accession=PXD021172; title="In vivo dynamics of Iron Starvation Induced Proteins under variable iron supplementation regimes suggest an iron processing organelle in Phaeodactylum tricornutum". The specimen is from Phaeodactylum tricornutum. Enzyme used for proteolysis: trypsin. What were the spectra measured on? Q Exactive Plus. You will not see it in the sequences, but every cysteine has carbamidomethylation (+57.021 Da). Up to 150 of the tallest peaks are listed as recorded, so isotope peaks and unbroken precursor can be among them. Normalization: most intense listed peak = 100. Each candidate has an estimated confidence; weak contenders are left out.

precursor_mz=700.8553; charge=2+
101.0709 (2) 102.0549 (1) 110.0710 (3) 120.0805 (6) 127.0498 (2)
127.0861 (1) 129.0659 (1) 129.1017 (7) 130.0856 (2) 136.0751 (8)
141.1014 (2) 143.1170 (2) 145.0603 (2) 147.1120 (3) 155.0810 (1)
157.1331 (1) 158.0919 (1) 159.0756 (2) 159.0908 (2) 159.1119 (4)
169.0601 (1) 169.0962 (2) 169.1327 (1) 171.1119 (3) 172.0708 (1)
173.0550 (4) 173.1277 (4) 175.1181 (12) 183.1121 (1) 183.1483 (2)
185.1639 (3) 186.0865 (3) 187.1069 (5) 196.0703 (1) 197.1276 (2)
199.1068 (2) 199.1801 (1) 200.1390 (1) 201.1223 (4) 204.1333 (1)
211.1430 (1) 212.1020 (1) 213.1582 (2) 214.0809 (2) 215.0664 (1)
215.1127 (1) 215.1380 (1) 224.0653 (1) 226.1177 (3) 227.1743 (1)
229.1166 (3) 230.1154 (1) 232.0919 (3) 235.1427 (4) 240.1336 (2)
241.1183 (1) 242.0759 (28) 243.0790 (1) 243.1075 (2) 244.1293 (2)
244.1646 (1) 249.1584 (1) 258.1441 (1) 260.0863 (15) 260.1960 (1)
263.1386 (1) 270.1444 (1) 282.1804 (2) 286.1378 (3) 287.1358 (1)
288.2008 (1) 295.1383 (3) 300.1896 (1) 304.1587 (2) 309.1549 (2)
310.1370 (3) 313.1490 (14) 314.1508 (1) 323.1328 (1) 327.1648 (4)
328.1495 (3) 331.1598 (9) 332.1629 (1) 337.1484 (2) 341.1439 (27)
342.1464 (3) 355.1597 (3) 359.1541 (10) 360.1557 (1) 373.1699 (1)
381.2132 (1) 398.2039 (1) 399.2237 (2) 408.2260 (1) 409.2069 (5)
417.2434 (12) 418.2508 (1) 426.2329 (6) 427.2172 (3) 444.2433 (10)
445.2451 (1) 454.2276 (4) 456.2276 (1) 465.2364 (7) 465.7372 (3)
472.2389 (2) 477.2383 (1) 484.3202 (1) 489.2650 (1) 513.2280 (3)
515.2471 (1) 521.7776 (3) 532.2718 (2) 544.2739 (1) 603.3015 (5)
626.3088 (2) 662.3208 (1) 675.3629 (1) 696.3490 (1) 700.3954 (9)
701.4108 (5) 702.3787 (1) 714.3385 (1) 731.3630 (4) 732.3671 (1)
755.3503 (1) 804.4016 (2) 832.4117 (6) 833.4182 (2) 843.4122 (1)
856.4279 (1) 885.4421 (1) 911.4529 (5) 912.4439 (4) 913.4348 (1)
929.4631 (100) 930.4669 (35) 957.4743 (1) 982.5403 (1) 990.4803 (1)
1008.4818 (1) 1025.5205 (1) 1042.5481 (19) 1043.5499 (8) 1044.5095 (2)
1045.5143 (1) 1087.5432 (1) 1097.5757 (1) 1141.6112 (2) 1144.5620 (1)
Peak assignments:
- 175.1181: y1+ +R
- 304.1587: y2+ +E
- 417.2434: y3+ +I
- 532.2718: y4+ +D
- 603.3015: y5+ +A
- 731.3630: y6+ +Q
- 832.4117: y7+ +T
- 929.4631: y8+ +P
- 465.2364: y8++
- 1042.5481: y9+ +L
- 521.7776: y9++
- 1141.6112: y10+ +V
- 173.0550: b2+ +N[Deamidated]G
- 260.0863: b3+ +S
- 359.1541: b4+ +V
- 472.2389: b5+ +L
- 158.0919: y1-NH3+
- 287.1358: y2-NH3+
- 515.2471: y4-NH3+
- 714.3385: y6-NH3+
- 911.4529: y8-H2O+
- 912.4439: y8-NH3+
- 456.2276: y8-H2O++
- 1025.5205: y9-NH3+
- 242.0759: b3-H2O+
- 341.1439: b4-H2O+
- 454.2276: b5-H2O+
- 145.0603: a2+
- 232.0919: a3+
- 331.1598: a4+
- 444.2433: a5+
- 159.1119: internal SV-CO
- 169.0962: internal SV-H2O
- 171.1119: internal PT-CO
- 183.1483: internal LP-CO
- 185.1639: internal VL-CO
- 187.1069: internal SV
- 199.1068: internal PT
- 201.1223: internal DI-CO
- 211.1430: internal LP
- 213.1582: internal VL
- 226.1177: internal GSV-H2O
- 229.1166: internal DI
- 244.1293: internal GSV
- 282.1804: internal SVL-H2O
- 300.1896: internal SVL
- 309.1549: internal PTQ-H2O
- 327.1648: internal PTQ
- 398.2039: internal PTQA
- 513.2280: internal PTQAD
- 626.3088: internal PTQADI
- 101.0709: imm Q
- 102.0549: imm E
- 243.0790: b3-H2O+ 13C
- 332.1629: a4+ 13C
- 342.1464: b4-H2O+ 13C
- 360.1557: b4+ 13C
- 418.2508: y3+ 13C
- 445.2451: a5+ 13C
- 465.7372: y8++ 13C
- 732.3671: y6+ 13C
- 833.4182: y7+ 13C
- 930.4669: y8+ 13C
- 1043.5499: y9+ 13C
Putative IDs: {"N[Deamidated]GSVLPTQADIER": 0.99}
PTMs: deamidation on N1
Molecular formula: C58H97N17O23
Calculated monoisotopic mass: 1399.6943 Da
Intensity explained: 70%
Bonds covered: 11 of 12
From protein: Geranylgeranyl diphosphate reductase, chloroplastic (PTTT1_LOCUS1495, A0A8J9T4A5)
Neutral mass: 1399.696 Da